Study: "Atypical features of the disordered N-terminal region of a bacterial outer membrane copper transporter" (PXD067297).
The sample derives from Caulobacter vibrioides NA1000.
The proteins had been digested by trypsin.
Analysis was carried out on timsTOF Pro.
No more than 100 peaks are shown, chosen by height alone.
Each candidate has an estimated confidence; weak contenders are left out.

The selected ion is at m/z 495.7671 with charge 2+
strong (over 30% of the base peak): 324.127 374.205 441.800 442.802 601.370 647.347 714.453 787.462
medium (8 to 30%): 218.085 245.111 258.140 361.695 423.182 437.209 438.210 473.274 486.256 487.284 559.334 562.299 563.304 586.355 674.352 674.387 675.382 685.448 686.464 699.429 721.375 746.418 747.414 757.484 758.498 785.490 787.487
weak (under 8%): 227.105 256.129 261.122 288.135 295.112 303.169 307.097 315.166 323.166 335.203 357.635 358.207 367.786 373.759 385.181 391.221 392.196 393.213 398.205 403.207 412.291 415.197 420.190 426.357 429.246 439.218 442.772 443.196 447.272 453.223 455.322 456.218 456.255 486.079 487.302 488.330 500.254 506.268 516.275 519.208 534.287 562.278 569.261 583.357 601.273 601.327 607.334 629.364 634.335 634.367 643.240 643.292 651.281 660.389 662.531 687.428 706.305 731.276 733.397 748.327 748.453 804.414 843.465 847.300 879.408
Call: DAHLPIVPE
Confidence in the match: firm
Mods: none | Formula: C45H71N11O14 | Theoretical neutral mass: 989.5182 Da | Mass error: +1.5 ppm | Explained intensity: 15% | Cleavages seen: 5 of 8 | Organism: Caulobacter vibrioides | Measured neutral mass: 989.520 Da | Cleavage: one end was not made by the enzyme
Assigned peaks: 227.105: y2-H2O+ | 245.111: y2+ | 324.127: b3+ | 429.246: y8-H2O++ | 437.209: b4+ | 438.210: b4+ 13C | 647.347: b6+ | 746.418: b7+ | 843.465: b8+